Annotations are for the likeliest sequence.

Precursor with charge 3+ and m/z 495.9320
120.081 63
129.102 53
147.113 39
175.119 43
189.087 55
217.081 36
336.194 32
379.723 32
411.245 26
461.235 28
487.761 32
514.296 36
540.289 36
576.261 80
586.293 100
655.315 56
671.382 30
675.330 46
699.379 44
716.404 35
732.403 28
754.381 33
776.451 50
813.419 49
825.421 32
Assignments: F immonium at 120.081; y5 at 655.315; y1 at 175.119; b5 at 514.296; y4 at 540.289; y6 at 754.381; y7 at 825.421; b7 at 732.403; y3 at 411.245
Peptide candidates: {"KGTVQFAVDEHVR": 0.99}
Chemical formula: C65H104N20O20 | Calculated mass: 1484.7736 Da | Mass error: +0.4 ppm | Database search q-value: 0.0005

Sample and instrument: The sample: material: biological traces on historical clothing; extract: SDS-PAGE single band, trypsin digest. The digesting enzyme was trypsin. Spectrometer: Orbitrap Astral.